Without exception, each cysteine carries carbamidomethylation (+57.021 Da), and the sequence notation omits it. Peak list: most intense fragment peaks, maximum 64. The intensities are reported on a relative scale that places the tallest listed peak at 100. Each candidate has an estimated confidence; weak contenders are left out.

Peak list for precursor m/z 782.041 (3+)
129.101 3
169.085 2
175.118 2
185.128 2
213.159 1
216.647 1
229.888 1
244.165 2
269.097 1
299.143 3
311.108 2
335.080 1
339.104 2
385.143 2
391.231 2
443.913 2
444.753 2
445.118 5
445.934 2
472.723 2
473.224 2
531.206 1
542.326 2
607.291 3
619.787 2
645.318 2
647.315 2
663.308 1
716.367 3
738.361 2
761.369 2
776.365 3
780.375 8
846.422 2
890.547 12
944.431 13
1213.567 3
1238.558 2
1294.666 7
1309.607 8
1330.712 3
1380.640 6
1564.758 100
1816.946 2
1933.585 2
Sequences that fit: {"(ac)-AEM(ox)KSPTKAEPATPAEAAQSDR": 0.60}
Peaks accounted for: 175.118 y1; 472.723 y9(2+); 607.291 y12(2+); 647.315 y6; 663.308 y13-17(2+); 776.365 y7; 944.431 y9; 1213.567 y12

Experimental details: Species in the dataset: Homo sapiens and Mus musculus. The sample: method: HCD, Orbitrap MS/MS peak list (MaxQuant). Digestion enzyme: trypsin. Processing: isotope clusters collapsed and converted to charge 1; other peaks left as measured.